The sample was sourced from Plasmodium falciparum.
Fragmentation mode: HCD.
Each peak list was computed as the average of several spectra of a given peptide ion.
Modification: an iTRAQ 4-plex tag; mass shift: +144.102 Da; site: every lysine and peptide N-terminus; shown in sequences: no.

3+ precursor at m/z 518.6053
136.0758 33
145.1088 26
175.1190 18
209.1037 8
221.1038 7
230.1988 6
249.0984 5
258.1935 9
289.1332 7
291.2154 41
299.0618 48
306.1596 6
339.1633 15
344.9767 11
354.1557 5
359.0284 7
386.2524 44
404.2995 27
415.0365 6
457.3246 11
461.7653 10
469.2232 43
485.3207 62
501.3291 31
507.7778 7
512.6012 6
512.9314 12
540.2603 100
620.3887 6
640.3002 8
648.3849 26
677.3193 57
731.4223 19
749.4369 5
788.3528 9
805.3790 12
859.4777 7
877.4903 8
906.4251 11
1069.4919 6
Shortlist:
* IQVYTQHAYMR (99%)
Modified residues: only the fixed ones; Calculated mass: 1552.7942 Da; Order taken from the database: none
Peak labels:
136.0758 33 immonium Y
145.1088 26 cleaved tag
175.1190 18 y1
209.1037 8 int HA
221.1038 7 ?
230.1988 6 a1
249.0984 5 ?
258.1935 9 b1
289.1332 7 y2-NH3
291.2154 41 ?
299.0618 48 ?
306.1596 6 y2
339.1633 15 y5 2+
344.9767 11 ?
354.1557 5 ?
359.0284 7 ?
386.2524 44 b2
404.2995 27 ?
415.0365 6 ?
457.3246 11 a3
461.7653 10 ?
469.2232 43 y3
485.3207 62 b3
501.3291 31 ?
507.7778 7 b7 2+
512.6012 6 precursor-H2O 3+
512.9314 12 precursor-NH3 3+
540.2603 100 y4
620.3887 6 a4
640.3002 8 y10-NH3 2+
648.3849 26 b4
677.3193 57 y5
731.4223 19 b5-H2O
749.4369 5 b5
788.3528 9 y6-NH3
805.3790 12 y6
859.4777 7 b6-H2O
877.4903 8 b6
906.4251 11 y7
1069.4919 6 y8